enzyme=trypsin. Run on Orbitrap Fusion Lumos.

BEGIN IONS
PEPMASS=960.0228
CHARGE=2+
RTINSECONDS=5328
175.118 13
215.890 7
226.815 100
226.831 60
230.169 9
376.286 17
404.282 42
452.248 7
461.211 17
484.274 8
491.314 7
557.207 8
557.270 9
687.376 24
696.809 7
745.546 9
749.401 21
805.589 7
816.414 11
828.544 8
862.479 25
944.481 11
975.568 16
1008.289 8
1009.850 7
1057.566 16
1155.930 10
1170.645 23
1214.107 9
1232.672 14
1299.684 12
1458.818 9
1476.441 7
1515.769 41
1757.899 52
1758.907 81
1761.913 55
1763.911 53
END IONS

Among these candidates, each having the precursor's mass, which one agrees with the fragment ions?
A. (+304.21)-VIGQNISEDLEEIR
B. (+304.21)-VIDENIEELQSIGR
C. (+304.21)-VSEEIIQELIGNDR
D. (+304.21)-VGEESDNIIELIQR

C, which is (+304.21)-VSEEIIQELIGNDR. Compare the matched b and y ions: 3 for A, 3 for B, 16 for C and 3 for D.

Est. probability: 99%
Explained peaks: 175.12 -> y1; 376.29 -> a1; 404.28 -> b1; 461.21 -> y4; 484.27 -> int. EIIQ; 491.31 -> b2; 557.27 -> y5-NH3; 687.38 -> y6; 749.40 -> b4; 816.41 -> y7; 862.48 -> b5; 944.48 -> y8; 975.57 -> b6; 1057.57 -> y9; 1170.65 -> y10; 1232.67 -> b8; 1299.68 -> y11; 1458.82 -> b10; 1515.77 -> y13